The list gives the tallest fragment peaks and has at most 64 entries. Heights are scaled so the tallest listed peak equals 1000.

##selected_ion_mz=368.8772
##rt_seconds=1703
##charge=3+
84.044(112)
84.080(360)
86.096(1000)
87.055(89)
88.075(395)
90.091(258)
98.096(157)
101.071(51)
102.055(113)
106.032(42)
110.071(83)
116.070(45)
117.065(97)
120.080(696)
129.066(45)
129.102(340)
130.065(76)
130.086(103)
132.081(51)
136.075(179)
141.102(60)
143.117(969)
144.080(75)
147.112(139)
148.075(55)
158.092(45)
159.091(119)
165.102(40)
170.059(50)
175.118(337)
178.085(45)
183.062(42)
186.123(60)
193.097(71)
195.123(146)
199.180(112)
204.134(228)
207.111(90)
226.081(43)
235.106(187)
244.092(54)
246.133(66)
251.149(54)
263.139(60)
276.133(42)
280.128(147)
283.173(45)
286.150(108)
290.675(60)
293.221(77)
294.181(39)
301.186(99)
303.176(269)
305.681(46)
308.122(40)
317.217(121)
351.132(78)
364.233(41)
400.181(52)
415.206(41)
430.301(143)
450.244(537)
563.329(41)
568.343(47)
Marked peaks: 175.118 [y1] | 303.176 [y2] | 450.244 [y3] | 563.329 [y4] | 158.092 [y1-17] | 286.150 [y2-17] | 141.102 [b2-18^2] | 263.139 [b4-17^2] | 143.117 [a1] | 226.081 [internal-NE-18] | 244.092 [internal-NE] | 276.133 [internal-FQ] | 84.044 [imm(E-18)] | 84.080 [imm(K-17)] | 86.096 [imm(L/I)] | 87.055 [imm(N)] | 101.071 [imm(Q)] | 102.055 [imm(E)] | 120.080 [imm(F)]
Potential peptides:
1. (cam)-LKNELFQR, probability 0.45
2. something else, probability 0.55
Precursor neutral mass: 1103.610 Da

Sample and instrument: Peptides were produced with trypsin as the protease. Dissociation method: HCD.